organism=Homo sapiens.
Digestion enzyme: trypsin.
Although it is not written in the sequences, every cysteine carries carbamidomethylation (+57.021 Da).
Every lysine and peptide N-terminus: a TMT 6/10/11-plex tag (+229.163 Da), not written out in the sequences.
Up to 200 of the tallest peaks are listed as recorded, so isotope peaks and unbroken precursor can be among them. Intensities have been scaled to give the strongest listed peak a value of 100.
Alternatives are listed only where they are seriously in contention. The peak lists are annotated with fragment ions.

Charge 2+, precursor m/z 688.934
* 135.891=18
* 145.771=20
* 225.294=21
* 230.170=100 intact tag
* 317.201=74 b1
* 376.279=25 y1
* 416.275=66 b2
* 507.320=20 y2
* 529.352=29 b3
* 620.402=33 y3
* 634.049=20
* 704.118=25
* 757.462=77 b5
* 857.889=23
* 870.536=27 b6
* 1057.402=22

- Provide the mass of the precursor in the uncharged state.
  A neutral mass of 1375.853 Da follows from (m/z − 1.00728) × 2.

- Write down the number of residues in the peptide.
  The peptide is 8 residues long.

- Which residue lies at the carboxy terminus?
  K = lysine.

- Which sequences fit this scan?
  SVLLDLMK [99%]

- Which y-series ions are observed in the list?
  y1, y2 and y3.

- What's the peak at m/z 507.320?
  m/z 507.320 is labelled y2, which refers to the last 2 residues (MK), charge 1+.

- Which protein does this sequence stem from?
  Cyclin-dependent kinase-like 5 (CDKL5, O76039), residues 268 to 275.

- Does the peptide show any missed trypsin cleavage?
  Zero.